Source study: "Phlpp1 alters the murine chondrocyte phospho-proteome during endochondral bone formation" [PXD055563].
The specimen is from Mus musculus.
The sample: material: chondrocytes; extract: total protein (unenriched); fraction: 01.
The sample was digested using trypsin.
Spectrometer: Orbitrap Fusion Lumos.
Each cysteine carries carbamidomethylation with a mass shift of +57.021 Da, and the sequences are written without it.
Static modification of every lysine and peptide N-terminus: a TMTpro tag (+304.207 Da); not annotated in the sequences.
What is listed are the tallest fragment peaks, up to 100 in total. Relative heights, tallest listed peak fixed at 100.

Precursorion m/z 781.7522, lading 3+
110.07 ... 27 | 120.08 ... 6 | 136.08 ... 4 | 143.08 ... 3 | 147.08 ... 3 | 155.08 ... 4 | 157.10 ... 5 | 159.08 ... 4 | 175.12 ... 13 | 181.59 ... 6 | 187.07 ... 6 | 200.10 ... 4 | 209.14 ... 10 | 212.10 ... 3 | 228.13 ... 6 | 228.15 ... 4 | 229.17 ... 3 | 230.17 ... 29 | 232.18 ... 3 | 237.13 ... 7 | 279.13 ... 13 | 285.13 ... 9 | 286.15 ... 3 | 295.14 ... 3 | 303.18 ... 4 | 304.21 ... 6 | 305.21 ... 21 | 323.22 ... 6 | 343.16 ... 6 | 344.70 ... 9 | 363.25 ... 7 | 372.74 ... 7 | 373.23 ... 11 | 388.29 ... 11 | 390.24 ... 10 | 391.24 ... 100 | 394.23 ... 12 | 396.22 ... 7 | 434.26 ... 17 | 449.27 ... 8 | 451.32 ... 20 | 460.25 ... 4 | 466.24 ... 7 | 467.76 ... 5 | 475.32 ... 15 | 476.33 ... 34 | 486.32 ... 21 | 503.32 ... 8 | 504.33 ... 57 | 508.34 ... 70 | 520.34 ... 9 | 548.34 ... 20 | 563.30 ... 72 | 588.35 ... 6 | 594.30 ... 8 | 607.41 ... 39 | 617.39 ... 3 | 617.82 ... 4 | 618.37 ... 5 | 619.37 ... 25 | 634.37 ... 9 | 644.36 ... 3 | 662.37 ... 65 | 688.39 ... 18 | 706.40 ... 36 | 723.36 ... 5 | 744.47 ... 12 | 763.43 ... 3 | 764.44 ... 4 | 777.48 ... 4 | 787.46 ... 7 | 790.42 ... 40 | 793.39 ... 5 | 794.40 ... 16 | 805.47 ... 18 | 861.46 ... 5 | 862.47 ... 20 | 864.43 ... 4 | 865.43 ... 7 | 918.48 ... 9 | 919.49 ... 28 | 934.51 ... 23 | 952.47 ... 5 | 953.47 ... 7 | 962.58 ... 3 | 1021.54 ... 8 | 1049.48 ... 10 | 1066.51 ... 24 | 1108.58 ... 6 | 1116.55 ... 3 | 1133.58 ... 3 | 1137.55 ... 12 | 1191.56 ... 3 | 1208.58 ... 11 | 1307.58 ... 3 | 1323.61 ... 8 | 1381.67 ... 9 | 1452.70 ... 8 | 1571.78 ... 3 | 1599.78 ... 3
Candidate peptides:
1. SGVASVESSSGEAFHVGK: 99%
Explained intensity: 32%
From protein: Alpha-2-HS-glycoprotein (AHSG, P12763)
Residues: 316-333
Protein's organism: Bos taurus
Order not shown by the fragments: S1-G2, S10-E12
Peak identities:
y1: 451.32
y2: 508.34
y3: 607.41
y3^2: 304.21
y4: 744.47
y4^2: 372.74
y6: 962.58
b2: 449.27
b3: 548.34
b4: 619.37
b5: 706.40
b6: 805.47
b7: 934.51
b8: 1021.54
b9: 1108.58
b12: 1381.67
b13: 1452.70
b14: 1599.78
b5-H2O: 688.39
b6-H2O: 787.46
a3: 520.34
a6: 777.48
a14: 1571.78
internal GVA: 228.13
Imm-H: 110.07
Imm-F: 120.08
intact tag: 305.21